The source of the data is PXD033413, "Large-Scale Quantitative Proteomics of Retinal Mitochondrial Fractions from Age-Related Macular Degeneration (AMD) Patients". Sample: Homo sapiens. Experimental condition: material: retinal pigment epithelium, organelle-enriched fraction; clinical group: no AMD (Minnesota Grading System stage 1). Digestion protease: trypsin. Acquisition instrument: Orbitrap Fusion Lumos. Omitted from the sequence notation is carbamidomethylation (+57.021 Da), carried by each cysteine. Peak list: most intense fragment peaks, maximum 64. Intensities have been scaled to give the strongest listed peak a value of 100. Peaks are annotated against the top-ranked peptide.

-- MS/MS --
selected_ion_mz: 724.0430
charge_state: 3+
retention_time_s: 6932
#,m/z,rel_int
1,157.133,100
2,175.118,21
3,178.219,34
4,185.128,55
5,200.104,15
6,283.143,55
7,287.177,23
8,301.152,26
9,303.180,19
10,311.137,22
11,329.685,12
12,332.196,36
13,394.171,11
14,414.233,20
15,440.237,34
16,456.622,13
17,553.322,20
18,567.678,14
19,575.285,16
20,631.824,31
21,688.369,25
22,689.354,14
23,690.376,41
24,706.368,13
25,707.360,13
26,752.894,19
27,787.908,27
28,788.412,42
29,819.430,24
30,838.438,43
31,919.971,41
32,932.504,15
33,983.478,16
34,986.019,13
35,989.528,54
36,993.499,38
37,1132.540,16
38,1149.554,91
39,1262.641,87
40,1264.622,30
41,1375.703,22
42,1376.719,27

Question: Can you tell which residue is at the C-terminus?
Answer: Residue: arginine (R).

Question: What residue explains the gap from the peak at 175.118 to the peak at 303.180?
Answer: gap=128.062; residue=glutamine (Q); residue mass=128.059

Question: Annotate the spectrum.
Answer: y1 +R (175.118), y2 +Q (303.180), y3 +H (440.237), y4 +L (553.322), y5 +H (690.376), y6 +E (819.430), y7 +L (932.504), y8 +G (989.528), y9 +C (1149.554), y9++ (575.285), y10 +I (1262.641), y10++ (631.824), y11 +I (1375.703), y11++ (688.369), y13++ +AQ (787.908), y14++ +T (838.438), y15++ +Y (919.971), y16++ +F (993.499), b2 +AL (185.128), b3 +F (332.196), y9-NH3 (1132.540), a2 (157.133), internal-AQ (200.104), internal-FY-CO (283.143), internal-TAQ (301.152), internal-FY (311.137), internal-TAQI (414.233), y13++ iso1 (788.412)

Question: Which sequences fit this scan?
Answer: ALFYTAQIICGLEHLHQR (prob. 99%)